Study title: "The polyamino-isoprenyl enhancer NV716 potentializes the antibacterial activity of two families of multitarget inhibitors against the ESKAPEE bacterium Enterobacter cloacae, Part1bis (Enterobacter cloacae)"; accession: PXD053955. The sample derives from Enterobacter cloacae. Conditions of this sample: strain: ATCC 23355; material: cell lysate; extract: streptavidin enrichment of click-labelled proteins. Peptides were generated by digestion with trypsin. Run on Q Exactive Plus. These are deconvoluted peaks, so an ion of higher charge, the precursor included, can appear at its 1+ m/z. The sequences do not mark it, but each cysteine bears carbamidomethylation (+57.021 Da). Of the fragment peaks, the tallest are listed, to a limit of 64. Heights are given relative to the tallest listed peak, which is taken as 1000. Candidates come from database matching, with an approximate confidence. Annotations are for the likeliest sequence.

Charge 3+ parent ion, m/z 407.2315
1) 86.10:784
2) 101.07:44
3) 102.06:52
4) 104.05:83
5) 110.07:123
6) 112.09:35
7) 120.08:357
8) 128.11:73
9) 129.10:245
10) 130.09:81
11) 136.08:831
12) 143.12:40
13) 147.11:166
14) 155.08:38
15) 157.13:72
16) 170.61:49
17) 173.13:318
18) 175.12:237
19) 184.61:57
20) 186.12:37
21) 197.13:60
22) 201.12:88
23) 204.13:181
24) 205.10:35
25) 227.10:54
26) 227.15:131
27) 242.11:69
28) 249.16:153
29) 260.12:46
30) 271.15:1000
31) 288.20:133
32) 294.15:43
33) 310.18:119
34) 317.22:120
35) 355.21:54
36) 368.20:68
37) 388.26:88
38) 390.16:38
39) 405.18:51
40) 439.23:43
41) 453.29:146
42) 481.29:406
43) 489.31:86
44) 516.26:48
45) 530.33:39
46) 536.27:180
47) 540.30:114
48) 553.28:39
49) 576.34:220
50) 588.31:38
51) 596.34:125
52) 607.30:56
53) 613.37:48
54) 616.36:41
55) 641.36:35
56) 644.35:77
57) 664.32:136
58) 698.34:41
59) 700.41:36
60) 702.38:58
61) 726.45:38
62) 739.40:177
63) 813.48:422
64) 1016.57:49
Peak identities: 147.11 = y1 +K | 204.13 = y2 +G | 317.22 = y3 +I | 388.26 = y4 +A | 489.31 = y5 +T | 576.34 = y6 +S | 739.40 = y7 +Y | 271.15 = b2 +RN | 368.20 = b3 +P | 184.61 = b3^2 | 481.29 = b4 +L | 644.35 = b5 +Y | 129.10 = y1-H2O | 130.09 = y1-NH3 | 186.12 = y2-H2O | 453.29 = a4 | 616.36 = a5 | 242.11 = int. STA-H2O | 260.12 = int. STA | 86.10 = immonium L/I | 112.09 = immonium R-NH3 | 136.08 = immonium Y
Sequence: RNPLYSTAIGK
Posterior probability: 99%
Mods: none | Calculated mass: 1218.6721 Da | Precursor mass error: +0.5 ppm | Matched intensity: 55% | Bond coverage: 9 of 10 | Precursor neutral mass: 1218.673 Da